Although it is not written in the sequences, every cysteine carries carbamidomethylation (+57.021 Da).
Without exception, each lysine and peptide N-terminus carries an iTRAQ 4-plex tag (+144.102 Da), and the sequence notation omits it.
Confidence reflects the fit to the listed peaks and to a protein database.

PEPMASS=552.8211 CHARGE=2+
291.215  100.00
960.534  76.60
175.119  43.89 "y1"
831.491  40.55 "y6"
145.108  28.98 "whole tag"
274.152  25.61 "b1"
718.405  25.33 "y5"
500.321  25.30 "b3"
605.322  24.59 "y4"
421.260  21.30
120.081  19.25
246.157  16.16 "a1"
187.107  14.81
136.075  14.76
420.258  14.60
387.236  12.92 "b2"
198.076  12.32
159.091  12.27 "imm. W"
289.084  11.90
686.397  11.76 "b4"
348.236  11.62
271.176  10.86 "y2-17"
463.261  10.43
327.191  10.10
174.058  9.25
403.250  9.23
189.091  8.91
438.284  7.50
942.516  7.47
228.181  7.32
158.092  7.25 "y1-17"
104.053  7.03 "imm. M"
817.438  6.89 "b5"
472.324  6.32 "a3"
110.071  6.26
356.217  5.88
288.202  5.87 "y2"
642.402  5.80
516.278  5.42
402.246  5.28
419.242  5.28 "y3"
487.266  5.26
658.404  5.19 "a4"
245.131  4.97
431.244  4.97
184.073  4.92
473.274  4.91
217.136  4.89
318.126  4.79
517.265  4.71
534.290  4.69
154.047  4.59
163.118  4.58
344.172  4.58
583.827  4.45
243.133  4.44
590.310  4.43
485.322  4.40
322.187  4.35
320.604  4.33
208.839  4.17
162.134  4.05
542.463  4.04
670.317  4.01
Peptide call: ELLWMLR (99%)
Mods: only the fixed ones
Chemical formula: C49[13C]3H85N12[15N]O11S
Monoisotopic mass: 1103.6283 Da
Precursor error: -0.6 ppm
Matched intensity: 39%
Source protein: Izumo sperm-egg fusion protein 1 (Izumo1, Q9D9J7)
Protein's organism: Mus musculus
Observed mass: 1103.628 Da
Residues the ladder does not order: none

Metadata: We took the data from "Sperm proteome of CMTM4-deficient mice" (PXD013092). Sample from Mus musculus. Recorded for this sample: material: sperm; itraq mix: Cmtm4 knockout and wild type. Protein digestion was performed with trypsin. MS used: Q Exactive.